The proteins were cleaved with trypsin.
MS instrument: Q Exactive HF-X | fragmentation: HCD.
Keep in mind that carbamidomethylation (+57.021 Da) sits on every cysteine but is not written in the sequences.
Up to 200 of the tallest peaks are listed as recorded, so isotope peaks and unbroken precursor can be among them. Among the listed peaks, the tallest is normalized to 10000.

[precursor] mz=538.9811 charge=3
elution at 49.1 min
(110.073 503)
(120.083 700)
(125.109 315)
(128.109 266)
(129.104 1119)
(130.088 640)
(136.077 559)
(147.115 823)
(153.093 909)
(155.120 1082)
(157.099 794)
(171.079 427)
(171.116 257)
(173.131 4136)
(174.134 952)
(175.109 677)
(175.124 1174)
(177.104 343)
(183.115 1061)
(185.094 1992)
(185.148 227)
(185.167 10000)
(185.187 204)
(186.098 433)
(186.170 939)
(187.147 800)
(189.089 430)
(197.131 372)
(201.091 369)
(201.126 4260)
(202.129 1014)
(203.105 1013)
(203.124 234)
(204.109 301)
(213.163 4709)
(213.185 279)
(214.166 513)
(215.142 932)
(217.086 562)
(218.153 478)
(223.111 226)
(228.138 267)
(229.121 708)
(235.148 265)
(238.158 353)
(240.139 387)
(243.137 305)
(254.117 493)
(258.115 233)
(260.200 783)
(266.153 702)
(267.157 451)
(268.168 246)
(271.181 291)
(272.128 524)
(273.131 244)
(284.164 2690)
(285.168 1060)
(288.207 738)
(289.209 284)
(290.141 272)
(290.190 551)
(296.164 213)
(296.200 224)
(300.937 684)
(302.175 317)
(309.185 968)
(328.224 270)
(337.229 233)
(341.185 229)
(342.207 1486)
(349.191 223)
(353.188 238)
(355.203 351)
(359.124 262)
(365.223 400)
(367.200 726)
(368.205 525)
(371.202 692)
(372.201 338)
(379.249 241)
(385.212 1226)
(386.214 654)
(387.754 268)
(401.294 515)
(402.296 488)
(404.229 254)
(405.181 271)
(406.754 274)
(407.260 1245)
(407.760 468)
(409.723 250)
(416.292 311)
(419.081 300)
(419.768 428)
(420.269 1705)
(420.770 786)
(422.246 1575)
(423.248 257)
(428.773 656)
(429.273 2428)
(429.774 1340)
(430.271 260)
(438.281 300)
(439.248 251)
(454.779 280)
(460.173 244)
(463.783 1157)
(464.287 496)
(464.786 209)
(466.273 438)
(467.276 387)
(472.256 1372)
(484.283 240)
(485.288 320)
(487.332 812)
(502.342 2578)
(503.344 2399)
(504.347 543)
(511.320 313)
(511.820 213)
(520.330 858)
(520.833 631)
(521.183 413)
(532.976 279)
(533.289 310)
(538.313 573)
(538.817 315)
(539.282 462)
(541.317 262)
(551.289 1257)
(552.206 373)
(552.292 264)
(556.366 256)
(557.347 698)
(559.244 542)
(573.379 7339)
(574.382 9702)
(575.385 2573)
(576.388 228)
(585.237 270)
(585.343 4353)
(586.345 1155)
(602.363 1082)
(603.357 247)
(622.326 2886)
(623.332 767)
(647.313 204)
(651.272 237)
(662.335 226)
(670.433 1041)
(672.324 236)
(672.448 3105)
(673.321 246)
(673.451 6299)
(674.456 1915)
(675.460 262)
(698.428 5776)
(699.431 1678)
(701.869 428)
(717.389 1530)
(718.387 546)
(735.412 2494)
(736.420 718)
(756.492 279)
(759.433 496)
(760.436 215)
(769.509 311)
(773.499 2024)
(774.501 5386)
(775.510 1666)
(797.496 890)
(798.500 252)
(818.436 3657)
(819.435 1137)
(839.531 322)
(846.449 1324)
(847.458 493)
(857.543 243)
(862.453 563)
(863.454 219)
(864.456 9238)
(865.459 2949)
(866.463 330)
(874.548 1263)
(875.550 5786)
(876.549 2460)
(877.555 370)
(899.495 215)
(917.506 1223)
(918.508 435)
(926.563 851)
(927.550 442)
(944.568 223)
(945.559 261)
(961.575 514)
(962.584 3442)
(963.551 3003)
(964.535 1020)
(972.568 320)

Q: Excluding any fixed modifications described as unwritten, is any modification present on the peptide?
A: No, there is none to report.

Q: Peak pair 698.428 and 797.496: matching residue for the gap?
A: The gap amounts to 99.068; the matching residue is valine (V) at residue mass 99.068.

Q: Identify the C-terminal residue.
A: It is lysine (K).

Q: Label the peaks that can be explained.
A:
ion	m/z
b6	698.428
b5	585.343
y8	818.436
b6 13C	699.431
y7	717.389
b4	472.256
y9	917.506
b5 13C	586.345
y8 13C	819.435
y1-H2O	129.104
y6	602.363
a6	670.433
b7	797.496
y1	147.115
y5	487.332
y2	260.200
a5	557.347
y1-NH3	130.088
y7 13C	718.387
y9 13C	918.508
b3-H2O 2+	177.104
y4	416.292
precursor-H2O 3+	532.976
b7 13C	798.500
y8 2+	409.723
y9-H2O	899.495

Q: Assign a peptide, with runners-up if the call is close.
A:
1. RVDTLLVTDDAGVLK, 99%
Apparently also in the isolation window: LSTTVATILR, charge 2, m/z 537.84; its peaks: b2 201.126, y2 288.207, b3 302.175, y3 401.294, y4 502.342, y5 573.379, y6 672.448, y7 773.499, y8 874.548, y9 961.575